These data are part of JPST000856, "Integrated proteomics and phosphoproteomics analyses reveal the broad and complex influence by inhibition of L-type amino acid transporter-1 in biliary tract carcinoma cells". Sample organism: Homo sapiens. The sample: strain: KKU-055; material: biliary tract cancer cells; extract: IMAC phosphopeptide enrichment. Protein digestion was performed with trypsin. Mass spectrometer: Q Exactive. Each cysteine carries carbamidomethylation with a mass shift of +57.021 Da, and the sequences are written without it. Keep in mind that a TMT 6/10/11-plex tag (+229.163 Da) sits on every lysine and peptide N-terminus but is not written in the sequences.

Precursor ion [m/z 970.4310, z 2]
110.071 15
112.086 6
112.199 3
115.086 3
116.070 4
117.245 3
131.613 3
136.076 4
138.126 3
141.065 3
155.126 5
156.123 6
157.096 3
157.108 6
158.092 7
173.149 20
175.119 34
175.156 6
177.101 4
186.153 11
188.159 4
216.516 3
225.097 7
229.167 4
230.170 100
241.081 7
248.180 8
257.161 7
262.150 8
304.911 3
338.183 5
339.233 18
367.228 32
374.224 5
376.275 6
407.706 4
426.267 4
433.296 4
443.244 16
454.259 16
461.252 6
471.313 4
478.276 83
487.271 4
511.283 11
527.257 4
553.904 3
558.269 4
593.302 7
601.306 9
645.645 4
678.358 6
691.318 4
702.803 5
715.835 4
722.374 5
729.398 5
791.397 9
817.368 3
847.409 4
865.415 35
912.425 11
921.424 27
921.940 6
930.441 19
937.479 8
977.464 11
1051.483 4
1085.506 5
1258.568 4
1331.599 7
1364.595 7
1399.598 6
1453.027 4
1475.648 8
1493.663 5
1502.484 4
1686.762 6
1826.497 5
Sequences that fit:
1. HSGPNS[Phospho]ADSANDGFVR	99%
Mods: phosphorylation on S6
Molecular formula: C74[13C]4H120N24[15N]O31P
Precursor mass error: +2.6 ppm
Matched intensity: 57%
Backbone bonds with an ion: 9 of 15
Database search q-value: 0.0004
Source protein: Heterogeneous nuclear ribonucleoprotein F (HNRNPF, P52597)
Location: 99-114
Observed mass: 1938.847 Da
Residues the ladder does not order: P4-N5, A7-D8, S9-N11, G13-V15
Assigned peaks:
whole tag	230.170
y(4)+	478.276
y(8)+	865.415
y(1)+	175.119
b(1)+	367.228
a(1)+	339.233
b(2)+	454.259
immonium H	110.071
b(3)+	511.283
b(8)-H3PO4+	977.464
b(6)-H3PO4+	791.397
y(15)-H3PO4+	1475.648
y(1)-NH3+	158.092
y(5)+	593.302
y(2)-NH3+	257.161
b(12)-H3PO4+	1364.595
y(13)-H3PO4+	1331.599
y(4)-NH3+	461.252
immonium R-NH3	112.086
y(1)-H2O+	157.108
b(5)+	722.374
a(2)+	426.267
y(8)-H2O+	847.409
y(10)+	1051.483